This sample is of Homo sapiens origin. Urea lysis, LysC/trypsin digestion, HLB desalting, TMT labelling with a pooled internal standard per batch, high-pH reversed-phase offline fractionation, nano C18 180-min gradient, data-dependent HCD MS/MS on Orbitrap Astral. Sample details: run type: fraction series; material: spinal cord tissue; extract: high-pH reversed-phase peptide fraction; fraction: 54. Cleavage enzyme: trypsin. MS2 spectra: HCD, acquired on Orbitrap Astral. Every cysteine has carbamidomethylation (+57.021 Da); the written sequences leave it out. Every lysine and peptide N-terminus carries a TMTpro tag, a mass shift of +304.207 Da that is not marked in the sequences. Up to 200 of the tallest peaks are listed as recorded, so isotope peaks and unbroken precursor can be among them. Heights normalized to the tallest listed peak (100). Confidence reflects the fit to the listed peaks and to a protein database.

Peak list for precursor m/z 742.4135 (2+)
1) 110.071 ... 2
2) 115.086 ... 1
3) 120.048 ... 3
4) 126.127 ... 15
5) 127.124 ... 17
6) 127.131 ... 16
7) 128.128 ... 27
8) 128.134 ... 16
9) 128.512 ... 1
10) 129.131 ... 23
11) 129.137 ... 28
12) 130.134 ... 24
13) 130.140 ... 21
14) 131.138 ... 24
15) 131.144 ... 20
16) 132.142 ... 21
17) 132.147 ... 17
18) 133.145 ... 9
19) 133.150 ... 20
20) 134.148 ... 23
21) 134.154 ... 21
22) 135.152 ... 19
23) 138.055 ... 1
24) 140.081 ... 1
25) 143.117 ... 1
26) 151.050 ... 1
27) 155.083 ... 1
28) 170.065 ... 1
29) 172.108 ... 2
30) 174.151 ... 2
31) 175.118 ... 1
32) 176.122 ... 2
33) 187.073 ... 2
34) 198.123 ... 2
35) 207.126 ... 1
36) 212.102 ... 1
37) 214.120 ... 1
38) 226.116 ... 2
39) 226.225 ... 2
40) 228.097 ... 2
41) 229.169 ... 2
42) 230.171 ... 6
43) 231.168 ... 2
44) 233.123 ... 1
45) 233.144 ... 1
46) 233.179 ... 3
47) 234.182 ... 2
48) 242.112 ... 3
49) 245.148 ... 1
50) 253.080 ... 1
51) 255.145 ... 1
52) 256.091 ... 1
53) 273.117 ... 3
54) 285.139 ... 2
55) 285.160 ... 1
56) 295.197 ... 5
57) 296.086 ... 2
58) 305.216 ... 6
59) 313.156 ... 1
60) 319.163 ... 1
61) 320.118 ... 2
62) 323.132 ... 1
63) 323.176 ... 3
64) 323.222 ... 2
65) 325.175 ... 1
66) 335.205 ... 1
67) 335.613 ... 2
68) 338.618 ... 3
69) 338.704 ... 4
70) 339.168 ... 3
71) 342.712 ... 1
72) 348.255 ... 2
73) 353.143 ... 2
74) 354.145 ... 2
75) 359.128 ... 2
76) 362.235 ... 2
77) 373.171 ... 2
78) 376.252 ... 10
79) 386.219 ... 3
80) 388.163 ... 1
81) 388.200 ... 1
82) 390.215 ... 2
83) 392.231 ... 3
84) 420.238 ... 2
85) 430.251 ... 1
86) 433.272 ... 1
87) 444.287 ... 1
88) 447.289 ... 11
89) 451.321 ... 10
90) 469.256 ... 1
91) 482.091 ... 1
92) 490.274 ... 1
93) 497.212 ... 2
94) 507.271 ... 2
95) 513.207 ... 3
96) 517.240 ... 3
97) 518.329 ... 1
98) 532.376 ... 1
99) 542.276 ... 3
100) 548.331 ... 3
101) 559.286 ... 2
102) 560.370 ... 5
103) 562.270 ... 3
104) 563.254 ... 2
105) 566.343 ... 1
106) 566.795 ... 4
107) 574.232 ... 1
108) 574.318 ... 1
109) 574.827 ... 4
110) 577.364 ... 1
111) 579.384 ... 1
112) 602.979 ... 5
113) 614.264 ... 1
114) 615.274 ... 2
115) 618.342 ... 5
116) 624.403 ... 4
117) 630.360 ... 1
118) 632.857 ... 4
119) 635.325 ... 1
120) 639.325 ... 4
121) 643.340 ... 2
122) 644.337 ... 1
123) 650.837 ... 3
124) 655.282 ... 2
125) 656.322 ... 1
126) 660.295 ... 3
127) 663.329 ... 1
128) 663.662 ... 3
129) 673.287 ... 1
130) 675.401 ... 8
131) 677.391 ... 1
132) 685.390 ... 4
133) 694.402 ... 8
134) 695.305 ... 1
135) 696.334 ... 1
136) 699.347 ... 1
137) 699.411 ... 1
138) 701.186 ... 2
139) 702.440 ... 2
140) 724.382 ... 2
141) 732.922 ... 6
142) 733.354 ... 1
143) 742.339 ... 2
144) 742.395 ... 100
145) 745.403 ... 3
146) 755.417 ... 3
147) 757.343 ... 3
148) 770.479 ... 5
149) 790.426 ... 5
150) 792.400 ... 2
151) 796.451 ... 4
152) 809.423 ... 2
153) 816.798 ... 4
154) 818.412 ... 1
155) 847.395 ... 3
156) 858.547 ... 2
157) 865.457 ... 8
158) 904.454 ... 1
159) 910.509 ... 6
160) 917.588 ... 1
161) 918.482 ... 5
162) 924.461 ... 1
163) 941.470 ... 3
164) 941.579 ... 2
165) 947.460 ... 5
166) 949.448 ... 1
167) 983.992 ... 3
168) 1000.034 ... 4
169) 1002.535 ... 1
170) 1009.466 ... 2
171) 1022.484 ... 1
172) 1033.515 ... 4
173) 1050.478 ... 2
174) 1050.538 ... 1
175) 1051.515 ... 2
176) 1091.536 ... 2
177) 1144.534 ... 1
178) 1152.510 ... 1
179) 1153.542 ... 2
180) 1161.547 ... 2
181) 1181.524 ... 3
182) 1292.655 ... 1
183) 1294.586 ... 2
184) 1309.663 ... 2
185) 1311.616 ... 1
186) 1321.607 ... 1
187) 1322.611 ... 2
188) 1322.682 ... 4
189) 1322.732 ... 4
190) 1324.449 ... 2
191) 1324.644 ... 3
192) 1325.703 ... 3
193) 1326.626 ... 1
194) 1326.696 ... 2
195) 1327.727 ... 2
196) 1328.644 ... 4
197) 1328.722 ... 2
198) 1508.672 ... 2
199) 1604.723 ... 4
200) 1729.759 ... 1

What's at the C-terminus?
Residue: lysine (K).

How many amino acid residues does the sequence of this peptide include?
8 amino acid residues.

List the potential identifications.
AALDDQDK (0.99)

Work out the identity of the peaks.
[(126.127, "reporter"), (127.124, "reporter"), (127.131, "reporter"), (128.128, "reporter"), (128.134, "reporter"), (129.131, "reporter"), (129.137, "reporter"), (130.134, "reporter"), (130.140, "reporter"), (131.138, "reporter"), (131.144, "reporter"), (132.142, "reporter"), (132.147, "reporter"), (133.145, "reporter"), (133.150, "reporter"), (134.148, "reporter"), (134.154, "reporter"), (135.152, "reporter"), (305.216, "whole tag"), (348.255, "a1"), (376.252, "b1"), (447.289, "b2"), (451.321, "y1"), (532.376, "a3"), (548.331, "y2-H2O"), (560.370, "b3"), (566.343, "y2"), (675.401, "b4"), (677.391, "y3-NH3"), (694.402, "y3"), (790.426, "b5"), (792.400, "y4-NH3"), (809.423, "y4"), (918.482, "b6"), (924.461, "y5"), (1033.515, "b7"), (1091.536, "y7-NH3")]